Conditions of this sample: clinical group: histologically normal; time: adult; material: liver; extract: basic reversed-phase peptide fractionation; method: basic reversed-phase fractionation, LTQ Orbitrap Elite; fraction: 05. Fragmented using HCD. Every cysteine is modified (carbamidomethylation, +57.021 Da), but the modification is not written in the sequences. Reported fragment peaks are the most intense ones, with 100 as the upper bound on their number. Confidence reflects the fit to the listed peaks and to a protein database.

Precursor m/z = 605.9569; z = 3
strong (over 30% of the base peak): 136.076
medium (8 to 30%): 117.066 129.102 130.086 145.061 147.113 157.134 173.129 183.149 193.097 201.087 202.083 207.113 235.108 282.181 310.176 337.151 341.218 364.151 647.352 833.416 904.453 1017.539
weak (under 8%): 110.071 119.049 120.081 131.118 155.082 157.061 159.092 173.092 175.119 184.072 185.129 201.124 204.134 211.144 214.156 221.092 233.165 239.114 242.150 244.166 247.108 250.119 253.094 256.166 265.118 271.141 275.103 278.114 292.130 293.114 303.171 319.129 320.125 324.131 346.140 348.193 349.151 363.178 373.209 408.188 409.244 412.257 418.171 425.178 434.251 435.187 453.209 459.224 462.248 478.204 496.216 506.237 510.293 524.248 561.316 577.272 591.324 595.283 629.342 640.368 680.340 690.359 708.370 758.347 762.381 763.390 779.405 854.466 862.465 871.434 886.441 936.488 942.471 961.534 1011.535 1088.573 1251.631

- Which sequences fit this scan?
  SGGYAEYALAADHTVYK
Assignment confidence: 99%

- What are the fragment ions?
  147.113 -> y1, 310.176 -> y2, 409.244 -> y3, 510.293 -> y4, 647.352 -> y5, 762.381 -> y6, 833.416 -> y7, 904.453 -> y8, 1017.539 -> y9, 1088.573 -> y10, 1251.631 -> y11, 145.061 -> b2, 202.083 -> b3, 129.102 -> y1-H2O, 130.086 -> y1-NH3, 629.342 -> y5-H2O, 886.441 -> y8-H2O, 184.072 -> b3-H2O, 418.171 -> b5-H2O, 117.066 -> a2, 157.134 -> int(AL-CO), 173.092 -> int(AE-CO), 173.129 -> int(TV-CO), 185.129 -> int(AL), 193.097 -> int(GY-CO), 201.087 -> int(AE), 201.124 -> int(TV), 207.113 -> int(YA-CO), 221.092 -> int(GY), 235.108 -> int(YA), 239.114 -> int(HT), 253.094 -> int(DH), 256.166 -> int(ALA), 265.118 -> int(EY-CO), 275.103 -> int(EY-H2O), 278.114 -> int(GGY), 292.130 -> int(GYA), 293.114 -> int(EY), 324.131 -> int(ADH), 346.140 -> int(YAE-H2O), 348.193 -> int(YAL), 349.151 -> int(GGYA), 364.151 -> int(YAE), 425.178 -> int(ADHT), 435.187 -> int(AEYA), 453.209 -> int(DHTV), 110.071 -> imm(H), 136.076 -> imm(Y)

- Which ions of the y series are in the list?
  y1, y2, y3, y4, y5, y6, y7, y8, y9, y10 and y11.